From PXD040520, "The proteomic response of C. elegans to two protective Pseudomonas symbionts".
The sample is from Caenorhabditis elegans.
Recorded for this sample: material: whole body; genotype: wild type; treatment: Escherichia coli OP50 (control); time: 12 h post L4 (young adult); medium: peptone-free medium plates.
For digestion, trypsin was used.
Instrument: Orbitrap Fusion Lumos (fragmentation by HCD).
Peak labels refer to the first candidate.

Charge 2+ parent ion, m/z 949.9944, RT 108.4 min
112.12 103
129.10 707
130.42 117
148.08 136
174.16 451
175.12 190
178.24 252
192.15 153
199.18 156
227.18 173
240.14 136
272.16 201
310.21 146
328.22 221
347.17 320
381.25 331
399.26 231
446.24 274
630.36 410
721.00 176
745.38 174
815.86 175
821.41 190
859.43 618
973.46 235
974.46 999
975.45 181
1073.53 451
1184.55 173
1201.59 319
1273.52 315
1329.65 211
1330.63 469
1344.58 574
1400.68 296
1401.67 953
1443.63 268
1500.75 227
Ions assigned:
* 175.12 = y_1
* 199.18 = a_2
* 227.18 = b_2
* 272.16 = int(TAV)
* 310.21 = b_3-H2O
* 328.22 = b_3
* 347.17 = y_3
* 381.25 = b_4-H2O
* 399.26 = b_4
* 446.24 = y_4
* 630.36 = y_6
* 745.38 = y_7
* 859.43 = y_8
* 974.46 = y_9
* 1073.53 = y_10
* 1184.55 = y_11-NH3
* 1201.59 = y_11
* 1330.63 = y_12
* 1401.67 = y_13
* 1500.75 = y_14
Ranking:
1. LITAVAEQVN(+0.98)NDAIVGDR | good, 95%
Modified residues: deamidation on N10; Formula: C80H135N23O30; Intensity explained: 60%; Backbone bonds with an ion: 14 of 17